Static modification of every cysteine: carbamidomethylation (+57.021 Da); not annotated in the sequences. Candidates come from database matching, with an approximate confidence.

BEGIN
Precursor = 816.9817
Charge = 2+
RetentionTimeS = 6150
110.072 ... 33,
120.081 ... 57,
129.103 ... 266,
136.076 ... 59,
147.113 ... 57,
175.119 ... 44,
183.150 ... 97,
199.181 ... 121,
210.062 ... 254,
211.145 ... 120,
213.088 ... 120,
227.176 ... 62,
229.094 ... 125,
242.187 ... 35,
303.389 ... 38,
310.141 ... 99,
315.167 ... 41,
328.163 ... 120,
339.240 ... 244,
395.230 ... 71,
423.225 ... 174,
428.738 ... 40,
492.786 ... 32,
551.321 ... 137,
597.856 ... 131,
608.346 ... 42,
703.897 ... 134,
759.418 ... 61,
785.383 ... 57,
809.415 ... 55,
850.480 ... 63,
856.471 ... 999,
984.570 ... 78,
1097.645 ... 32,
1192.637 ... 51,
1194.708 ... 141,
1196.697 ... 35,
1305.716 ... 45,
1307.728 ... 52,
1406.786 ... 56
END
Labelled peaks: 175.12 y1 | 759.42 y6 | 856.47 y7 | 428.74 y7++ | 984.57 y8 | 492.79 y8++ | 1097.65 y9 | 1194.71 y10 | 597.86 y10++ | 1406.79 y12 | 703.90 y12++ | 227.18 b2 | 199.18 a2 | 183.15 internal LP-CO | 211.15 internal LP | 213.09 internal PD | 242.19 internal LK | 310.14 internal PDP | 339.24 internal PLK | 423.23 internal LPDP | 551.32 internal PDPLK | 136.08 Y immonium
Shortlist: {"LLPDPLKPPYVQPR": "near certain"}
PTMs: none | Formula: C78H125N19O19 | Monoisotopic mass: 1631.9399 Da | Error: +5.5 ppm | Matched intensity: 67% | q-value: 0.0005 | Source protein: Mitochondrial import inner membrane translocase subunit TIM50-C (ttm50, Q9W4V8) | Protein's organism: Drosophila melanogaster | Observed mass: 1631.949 Da | Stretches of unproven order: P3-D4, P9-P13

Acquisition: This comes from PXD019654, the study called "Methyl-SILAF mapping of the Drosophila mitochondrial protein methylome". The sample was obtained from Drosophila melanogaster. The peptides result from digestion with trypsin. Precursors were fragmented using HCD.